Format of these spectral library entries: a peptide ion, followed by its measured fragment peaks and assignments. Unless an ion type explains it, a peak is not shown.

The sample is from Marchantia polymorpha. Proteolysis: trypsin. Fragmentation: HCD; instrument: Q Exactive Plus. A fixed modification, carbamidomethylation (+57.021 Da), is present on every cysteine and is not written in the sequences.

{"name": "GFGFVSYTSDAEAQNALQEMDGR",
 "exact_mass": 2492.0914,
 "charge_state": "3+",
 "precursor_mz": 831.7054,
 "peakList": [[101.07,19,"imm. Q"],[102.06,12,"imm. E"],[120.08,43,"imm. F"],[136.08,8,"imm. Y"],[158.09,10,"y1-NH3"],[175.12,9,"y1"],[177.10,35,"a2"],[183.08,4,"int AE-H2O"],[186.09,8,"int NA"],[200.10,18,"int AQ"],[201.09,10,"int AE"],[205.10,31,"b2"],[223.11,5,"int SY-CO"],[232.14,74,"y2"],[242.15,12,"int LQ"],[243.11,10,"int QN"],[251.10,5,"int SY"],[258.11,6,"int QE"],[262.12,35,"b3"],[299.17,5,"int NAL"],[304.11,4,"int TSD"],[304.16,6,"int GFV"],[314.14,12,"int AQN"],[347.17,28,"y3"],[359.15,12,"y6-H2O++"],[368.16,6,"y6++"],[375.15,6,"int TSDA"],[381.19,38,"a4"],[385.18,6,"int AQNA"],[403.15,5,"int SDAE"],[409.19,26,"b4"],[424.70,5,"y7++"],[478.21,43,"y4"],[480.26,34,"a5"],[508.25,31,"b5"],[567.29,5,"a6"],[572.26,6,"y10-H2O++"],[577.28,5,"b6-H2O"],[589.24,9,"y5-H2O"],[595.29,9,"b6"],[607.25,78,"y5"],[717.30,14,"y6-H2O"],[718.28,25,"y6-NH3"],[735.31,100,"y6"],[740.34,7,"b7-H2O"],[758.35,7,"b7"],[841.38,6,"b8-H2O"],[848.39,100,"y7"],[859.39,6,"b8"],[919.43,51,"y8"],[1016.44,11,"y9-NH3"],[1033.47,62,"y9"],[1061.45,6,"b10"],[1114.48,5,"b11-H2O"],[1132.49,5,"b11"],[1144.50,13,"y10-NH3"],[1161.53,21,"y10"],[1215.54,6,"y11-NH3"],[1232.57,15,"y11"],[1243.51,6,"b12-H2O"],[1261.53,11,"b12"],[1361.60,7,"y12"]]}
Posterior probability: 99%